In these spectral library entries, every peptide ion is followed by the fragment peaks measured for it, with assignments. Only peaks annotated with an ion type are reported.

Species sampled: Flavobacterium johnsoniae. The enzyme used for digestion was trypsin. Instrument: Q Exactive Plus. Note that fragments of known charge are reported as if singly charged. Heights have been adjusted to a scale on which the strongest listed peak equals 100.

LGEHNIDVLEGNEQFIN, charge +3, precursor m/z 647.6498
(229.118, 5.4) (y(2)-NH3)
(240.098, 7.2) (EQ-H2O internal)
(243.134, 9.1) (LE internal)
(244.093, 5.3) (NE internal)
(246.145, 14.4) (y(2))
(258.107, 8.8) (EQ internal)
(283.104, 8.4) (EGN-H2O internal)
(301.114, 10.7) (EGN internal)
(372.150, 5.2) (NEQ internal)
(429.173, 6.0) (GNEQ internal)
(430.160, 8.8) (EGNE internal)
(437.213, 5.3) (b(4))
(480.221, 5.0) (HNID internal)
(551.257, 16.0) (b(5))
(664.342, 16.8) (b(6))
(779.368, 50.2) (b(7))
(850.440, 15.5) (a(8))
(860.423, 4.8) (b(8)-H2O)
(878.437, 100.0) (b(8))
(991.521, 47.7) (b(9))
(1120.563, 35.6) (b(10))
(1177.587, 6.6) (b(11))
(1291.622, 15.4) (b(12))
(1402.656, 7.2) (b(13)-H2O)
(1420.671, 45.5) (b(13))
(1531.705, 13.3) (b(14)-NH3)
(1695.800, 8.3) (b(15))
Confidence: 99%